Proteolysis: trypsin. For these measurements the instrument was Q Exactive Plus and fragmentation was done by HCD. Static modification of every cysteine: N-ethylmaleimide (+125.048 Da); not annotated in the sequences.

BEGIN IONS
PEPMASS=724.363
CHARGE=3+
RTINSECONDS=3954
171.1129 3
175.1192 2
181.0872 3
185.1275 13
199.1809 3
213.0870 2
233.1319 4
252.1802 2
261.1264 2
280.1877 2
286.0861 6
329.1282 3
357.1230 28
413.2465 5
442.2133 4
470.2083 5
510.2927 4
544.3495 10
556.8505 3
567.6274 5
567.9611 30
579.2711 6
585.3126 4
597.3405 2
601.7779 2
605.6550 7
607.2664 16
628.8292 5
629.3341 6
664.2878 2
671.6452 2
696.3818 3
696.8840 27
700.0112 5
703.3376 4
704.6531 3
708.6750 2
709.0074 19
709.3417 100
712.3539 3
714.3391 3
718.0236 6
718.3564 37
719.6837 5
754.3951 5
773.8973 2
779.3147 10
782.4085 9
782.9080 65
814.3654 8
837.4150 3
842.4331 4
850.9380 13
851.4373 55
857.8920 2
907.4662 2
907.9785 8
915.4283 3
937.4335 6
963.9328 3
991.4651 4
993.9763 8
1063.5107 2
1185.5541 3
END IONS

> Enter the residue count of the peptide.
Peptide length = 18 residues.

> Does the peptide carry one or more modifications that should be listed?
Yes, report a heavy SILAC label on K8, a heavy SILAC label on R13 and a heavy SILAC label on R18.

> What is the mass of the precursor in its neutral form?
Evaluating 3 × (m/z − 1.00728) gives 2170.067 Da.

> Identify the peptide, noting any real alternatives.
CGAIHGDK(+8)SQSER(+10)DFVLR(+10), probability 99%

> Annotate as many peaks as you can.
782.9080: y13++ | 851.4373: y14++ | 718.3564: precursor-H2O+++ | 357.1230: b3+ | 696.8840: y11++ | 607.2664: b5+ | 185.1275: y1+ | 779.3147: b7+ | 544.3495: y4+ | 814.3654: b14++ | 993.9763: b17++ | 907.9785: y15++ | 605.6550: y15+++ | 937.4335: b16++ | 286.0861: b2+ | 629.3341: y16+++ | 579.2711: a5+ | 413.2465: y6++ | 628.8292: y10++ | 754.3951: y12++ | 470.2083: b4+ | 442.2133: a4+ | 842.4331: y14-H2O++ | 585.3126: y9++ | 329.1282: a3+ | 915.4283: b8+ | 773.8973: y13-H2O++ | 664.2878: b6+